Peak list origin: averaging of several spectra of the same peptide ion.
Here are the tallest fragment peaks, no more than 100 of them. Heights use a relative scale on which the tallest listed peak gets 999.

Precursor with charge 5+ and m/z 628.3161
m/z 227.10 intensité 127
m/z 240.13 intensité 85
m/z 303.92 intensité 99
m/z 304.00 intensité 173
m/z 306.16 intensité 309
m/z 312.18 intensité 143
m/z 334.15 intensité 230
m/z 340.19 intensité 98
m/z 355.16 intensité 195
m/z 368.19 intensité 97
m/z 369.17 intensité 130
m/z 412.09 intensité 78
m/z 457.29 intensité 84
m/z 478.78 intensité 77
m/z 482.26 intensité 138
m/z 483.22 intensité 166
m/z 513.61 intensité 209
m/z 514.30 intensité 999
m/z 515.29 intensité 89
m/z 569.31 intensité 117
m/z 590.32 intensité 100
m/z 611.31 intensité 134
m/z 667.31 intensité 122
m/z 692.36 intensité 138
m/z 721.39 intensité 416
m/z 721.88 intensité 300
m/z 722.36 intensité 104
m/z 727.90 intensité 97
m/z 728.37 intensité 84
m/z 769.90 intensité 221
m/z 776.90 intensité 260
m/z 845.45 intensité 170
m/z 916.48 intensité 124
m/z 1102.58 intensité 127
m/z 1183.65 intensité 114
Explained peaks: y2 at 312.18, y4 at 569.31, y6 at 845.45, y7 at 916.48, y7^3 at 306.16, y8 at 1102.58, y8^3 at 368.19, y11^2 at 721.39, y12^2 at 769.90, y12^3 at 513.61, internal-PEL at 340.19
ID: MANDFQITHELADLPPELWAYLKEHR [90%]
Calculated monoisotopic mass: 3136.5440 Da
Bond coverage: 7 of 25
Protein match: Acyl-coenzyme A dehydrogenase (fadE, Q47146)
Location: 138-163
Residues whose order the peaks leave open: M1-L14, P16-L18, Y21-L22, K23-E24, H25-R26

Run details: Taxonomy: Escherichia coli. Fragmentation by HCD.